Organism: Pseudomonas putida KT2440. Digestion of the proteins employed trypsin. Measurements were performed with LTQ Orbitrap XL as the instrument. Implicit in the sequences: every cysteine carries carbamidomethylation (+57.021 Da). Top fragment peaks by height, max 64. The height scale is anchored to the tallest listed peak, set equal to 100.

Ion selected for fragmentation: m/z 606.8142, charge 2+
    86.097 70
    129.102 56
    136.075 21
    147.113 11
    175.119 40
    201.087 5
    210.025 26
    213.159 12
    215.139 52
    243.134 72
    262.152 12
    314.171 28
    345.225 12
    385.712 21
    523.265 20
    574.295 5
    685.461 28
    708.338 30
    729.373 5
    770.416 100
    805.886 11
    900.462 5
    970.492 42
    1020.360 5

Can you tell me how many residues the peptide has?
It has 11 residues.

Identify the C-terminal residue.
Arginine, R.

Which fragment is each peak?
y7+: 770.416
b2+: 243.134
Imm-L/I: 86.097
a2+: 215.139
y9+: 970.492
y1+: 175.119
b3+: 314.171
y7++: 385.712
y3+: 345.225
int EA: 201.087
y5+: 574.295

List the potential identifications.
LEAEPVNDGLR (very strong)

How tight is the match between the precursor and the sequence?
The m/z should be 606.8146 in theory, so the error is -0.6 ppm.